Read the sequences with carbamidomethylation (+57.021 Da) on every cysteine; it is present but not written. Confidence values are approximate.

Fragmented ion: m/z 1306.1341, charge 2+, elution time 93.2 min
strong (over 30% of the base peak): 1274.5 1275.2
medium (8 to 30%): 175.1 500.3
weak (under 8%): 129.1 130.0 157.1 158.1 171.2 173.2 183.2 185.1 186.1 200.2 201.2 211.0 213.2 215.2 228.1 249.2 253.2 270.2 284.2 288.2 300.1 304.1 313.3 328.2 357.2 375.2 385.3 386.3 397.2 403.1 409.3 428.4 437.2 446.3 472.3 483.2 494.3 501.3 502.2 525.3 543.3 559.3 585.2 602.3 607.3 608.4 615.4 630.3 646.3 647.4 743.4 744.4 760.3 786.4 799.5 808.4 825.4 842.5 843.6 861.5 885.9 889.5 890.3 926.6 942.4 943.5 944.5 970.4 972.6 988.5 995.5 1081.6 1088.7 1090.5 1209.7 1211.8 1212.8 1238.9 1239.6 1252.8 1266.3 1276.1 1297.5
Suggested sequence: IRDDFIEGYNLNM[+15.9949]ATPWIAAER [99%]
Mods: oxidation on M13
Calculated monoisotopic mass: 2610.2537 Da
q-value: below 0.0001
Protein's organism: Mycolicibacterium smegmatis
Precursor neutral mass: 2610.254 Da
Residues the ladder does not order: I1-R2, F5-E7, G8-T15, P16-I18, A19-E21
Matched peaks:
- 175.1: y1
- 253.2: b2-NH3
- 270.2: b2
- 385.3: b3
- 446.3: y4
- 483.2: b4-NH3
- 500.3: b4
- 501.3: b4 M+1
- 842.5: y7
- 843.6: y7 M+1
- 861.5: a7
- 889.5: b7

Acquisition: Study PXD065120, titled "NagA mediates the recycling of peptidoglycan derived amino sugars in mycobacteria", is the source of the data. Organism of origin: Mycolicibacterium smegmatis. Protein digestion was performed with trypsin. MS used: Orbitrap Fusion. Fragment masses are of low resolution, good to about 0.5 m/z.